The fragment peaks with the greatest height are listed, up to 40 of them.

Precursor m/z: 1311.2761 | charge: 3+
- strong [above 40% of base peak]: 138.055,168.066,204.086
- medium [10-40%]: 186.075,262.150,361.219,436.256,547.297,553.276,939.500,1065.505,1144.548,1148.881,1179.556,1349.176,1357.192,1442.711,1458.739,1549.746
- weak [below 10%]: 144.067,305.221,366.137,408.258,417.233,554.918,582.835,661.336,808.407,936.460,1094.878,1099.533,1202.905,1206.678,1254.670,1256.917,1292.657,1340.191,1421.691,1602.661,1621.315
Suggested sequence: [TMTpro]-MLN[Glycan:HexNAc2Hex5]TSSLLEQLNEQFNWVSR with an M+2 precursor
Confidence in the match: fairly confident
Alternative assignments: nothing close
Mods: a TMTpro tag on the N-terminus and an N-glycan of composition HexNAc2Hex5 on N3; Source protein: Clusterin (CLU, P10909); Measured neutral mass: 3930.806 Da (M+2 peak)
Assigned peaks: 138.06: oxonium HexNAc fragment | 144.07: oxonium HexNAc fragment | 168.07: oxonium HexNAc-2H2O | 186.08: oxonium HexNAc-H2O | 204.09: oxonium HexNAc | 262.15: y2 | 361.22: y3 | 366.14: oxonium HexHexNAc | 408.26: a1 | 436.26: b1 | 547.30: y4 | 661.34: y5 | 808.41: y6 | 936.46: y7 | 1065.51: y8 | 1179.56: y9 | 1292.66: y10 | 1357.19: Y0 2+ | 1458.74: Y1 2+ | 1549.75: y12

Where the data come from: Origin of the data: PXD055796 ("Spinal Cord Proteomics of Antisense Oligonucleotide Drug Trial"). organism=Homo sapiens. Recorded for this sample: run type: fraction series; material: spinal cord tissue; extract: high-pH reversed-phase peptide fraction; fraction: 28. Digest: trypsin. Instrument = Orbitrap Astral; fragmentation = HCD.